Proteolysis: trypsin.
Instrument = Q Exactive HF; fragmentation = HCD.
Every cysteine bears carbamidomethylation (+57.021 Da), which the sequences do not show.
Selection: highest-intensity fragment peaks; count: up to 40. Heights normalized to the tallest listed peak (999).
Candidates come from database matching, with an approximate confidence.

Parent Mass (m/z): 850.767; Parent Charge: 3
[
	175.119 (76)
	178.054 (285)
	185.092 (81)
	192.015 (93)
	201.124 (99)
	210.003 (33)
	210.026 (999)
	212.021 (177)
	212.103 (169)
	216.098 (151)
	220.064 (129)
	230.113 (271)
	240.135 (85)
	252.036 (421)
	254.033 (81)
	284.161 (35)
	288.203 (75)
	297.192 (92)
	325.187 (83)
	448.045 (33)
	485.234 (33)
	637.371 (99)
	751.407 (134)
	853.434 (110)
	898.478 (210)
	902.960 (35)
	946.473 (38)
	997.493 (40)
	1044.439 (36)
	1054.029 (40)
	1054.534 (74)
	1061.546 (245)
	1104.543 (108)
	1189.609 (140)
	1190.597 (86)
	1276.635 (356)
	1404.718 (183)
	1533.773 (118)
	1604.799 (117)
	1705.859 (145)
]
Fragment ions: 175.119: y1+ +R | 288.203: y2+ +L | 637.371: y5+ +TFT | 751.407: y6+ +N | 898.478: y7+ +F | 1061.546: y8+ +Y | 1189.609: y9+ +Q | 1276.635: y10+ +S | 1404.718: y11+ +K | 1533.773: y12+ +E | 1604.799: y13+ +A | 1705.859: y14+ +T | 853.434: y14++ | 902.960: y15++ +V | 1054.029: y18++ +NTS | 1104.543: y19++ +T | 230.113: b3+ +AAS | 946.473: b10+ | 212.103: b3-H2O+ | 325.187: b4-H2O+ | 201.124: int SL | 216.098: int TN | 1054.534: y18++ isotope
Matches:
#1 AASLTNTSVTAEKSQYFNTFTLR (prob. 99%)
PTMs: none
Bond coverage: 16 of 22
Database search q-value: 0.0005
Precursor neutral mass: 2549.279 Da